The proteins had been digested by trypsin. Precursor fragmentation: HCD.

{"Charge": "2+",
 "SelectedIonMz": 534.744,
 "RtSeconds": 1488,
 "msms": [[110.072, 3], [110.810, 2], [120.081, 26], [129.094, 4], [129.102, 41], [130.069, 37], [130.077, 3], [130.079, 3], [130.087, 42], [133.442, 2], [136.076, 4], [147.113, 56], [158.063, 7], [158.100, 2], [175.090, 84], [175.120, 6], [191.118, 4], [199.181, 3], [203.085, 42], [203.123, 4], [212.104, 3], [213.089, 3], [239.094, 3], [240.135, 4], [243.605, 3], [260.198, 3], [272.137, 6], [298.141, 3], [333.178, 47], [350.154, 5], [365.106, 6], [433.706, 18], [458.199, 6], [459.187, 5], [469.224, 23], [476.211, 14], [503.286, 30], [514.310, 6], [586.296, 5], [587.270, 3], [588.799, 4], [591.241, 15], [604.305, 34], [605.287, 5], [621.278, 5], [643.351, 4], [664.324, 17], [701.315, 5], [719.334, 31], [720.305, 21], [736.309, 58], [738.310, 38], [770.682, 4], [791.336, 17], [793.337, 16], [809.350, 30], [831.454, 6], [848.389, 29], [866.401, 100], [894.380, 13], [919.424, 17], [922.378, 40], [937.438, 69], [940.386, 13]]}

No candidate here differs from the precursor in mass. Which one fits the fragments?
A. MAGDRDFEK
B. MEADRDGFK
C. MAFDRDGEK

C
Match counts for b and y ions: 8 for A, 4 for B and 14 for C.

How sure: high, 99%
Peak labels: 147.113 y1, 333.178 y3, 604.305 y5, 719.334 y6, 866.401 y7, 433.706 y7^2, 937.438 y8, 469.224 y8^2, 203.085 b2, 350.154 b3, 621.278 b5, 736.309 b6, 793.337 b7, 922.378 b8, 129.102 y1-H2O, 130.087 y1-NH3, 586.296 y5-H2O, 701.315 y6-H2O, 848.389 y7-H2O, 919.424 y8-H2O, 175.090 a2, 894.380 a8, 272.137 internal DR, 458.199 internal RDGE, 120.081 imm. F